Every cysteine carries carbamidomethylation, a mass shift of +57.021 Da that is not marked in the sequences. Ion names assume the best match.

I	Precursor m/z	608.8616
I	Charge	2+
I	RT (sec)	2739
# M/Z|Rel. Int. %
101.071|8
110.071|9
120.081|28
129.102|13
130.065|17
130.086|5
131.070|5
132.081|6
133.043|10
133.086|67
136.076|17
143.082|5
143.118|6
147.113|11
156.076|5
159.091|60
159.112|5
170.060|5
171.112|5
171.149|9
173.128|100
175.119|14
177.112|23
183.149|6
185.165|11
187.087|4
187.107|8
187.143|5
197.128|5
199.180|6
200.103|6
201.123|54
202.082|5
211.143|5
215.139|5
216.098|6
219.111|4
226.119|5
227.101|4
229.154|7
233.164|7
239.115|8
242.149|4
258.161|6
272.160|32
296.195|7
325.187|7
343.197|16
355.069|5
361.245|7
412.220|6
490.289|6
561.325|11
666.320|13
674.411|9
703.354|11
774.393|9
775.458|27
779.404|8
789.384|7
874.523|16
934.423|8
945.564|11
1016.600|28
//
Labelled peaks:
147.113: y1 +K
361.245: y3 +TL
490.289: y4 +E
561.325: y5 +A
674.411: y6 +L
775.458: y7 +T
874.523: y8 +V
945.564: y9 +A
1016.600: y10 +A
201.123: b2 +SI
272.160: b3 +A
343.197: b4 +A
129.102: y1-H2O
130.086: y1-NH3
325.187: b4-H2O
173.128: a2
143.082: internal AA
143.118: internal AV-CO
171.112: internal AV
187.143: internal TL-CO
197.128: internal TL-H2O
215.139: internal TL
242.149: internal AAV
Rank 1: SIAAVTLAETLK
ID confidence: very high
PTMs: none; Formula: C54H97N13O18; Monoisotopic mass: 1215.7075 Da; Mass error: +1.0 ppm; Intensity explained: 46%; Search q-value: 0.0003; Neutral mass: 1215.709 Da

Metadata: Origin (species): Arabidopsis thaliana. Digest: trypsin. Instrument and fragmentation method: LTQ, HCD.